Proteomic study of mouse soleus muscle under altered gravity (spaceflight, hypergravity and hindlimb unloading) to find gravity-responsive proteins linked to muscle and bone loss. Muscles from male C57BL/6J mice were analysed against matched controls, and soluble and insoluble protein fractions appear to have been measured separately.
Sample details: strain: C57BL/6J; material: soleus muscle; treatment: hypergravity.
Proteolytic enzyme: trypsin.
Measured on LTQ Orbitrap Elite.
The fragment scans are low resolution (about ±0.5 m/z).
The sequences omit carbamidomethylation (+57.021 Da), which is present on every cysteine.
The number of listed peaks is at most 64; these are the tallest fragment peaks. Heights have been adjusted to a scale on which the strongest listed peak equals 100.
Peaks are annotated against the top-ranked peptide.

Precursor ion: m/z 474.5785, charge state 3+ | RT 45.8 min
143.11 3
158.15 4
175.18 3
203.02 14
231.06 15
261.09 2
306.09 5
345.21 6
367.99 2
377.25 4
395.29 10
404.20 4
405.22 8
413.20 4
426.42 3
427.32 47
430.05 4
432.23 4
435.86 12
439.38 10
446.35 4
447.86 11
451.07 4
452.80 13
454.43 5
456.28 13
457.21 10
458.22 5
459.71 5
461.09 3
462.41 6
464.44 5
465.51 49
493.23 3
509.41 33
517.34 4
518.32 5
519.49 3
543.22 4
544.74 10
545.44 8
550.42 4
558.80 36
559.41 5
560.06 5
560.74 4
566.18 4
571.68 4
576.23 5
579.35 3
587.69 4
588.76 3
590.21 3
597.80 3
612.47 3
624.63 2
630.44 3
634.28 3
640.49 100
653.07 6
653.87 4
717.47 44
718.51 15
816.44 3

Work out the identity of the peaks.
175.18 (y1 +R); 462.41 (y3 +MR); 395.29 (y6++ +TPE); 452.80 (y7++ +D); 509.41 (y8++ +L); 558.80 (y9++ +V); 640.49 (y10++ +Y); 427.32 (y10+++); 143.11 (b2 +AA); 306.09 (b3 +Y); 405.22 (b4 +V); 518.32 (b5 +L)

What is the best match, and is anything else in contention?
{"AAYVLDTPEMRR": "very strong, 99%"}

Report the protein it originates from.
Nebulin (Neb, A0A571BF58), residues 7266 to 7277; it is shared, with other genes numbering 1.

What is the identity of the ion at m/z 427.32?
The peak at m/z 427.32 belongs to y10+++, i.e. the last 10 residues (YVLDTPEMRR), charge 3+.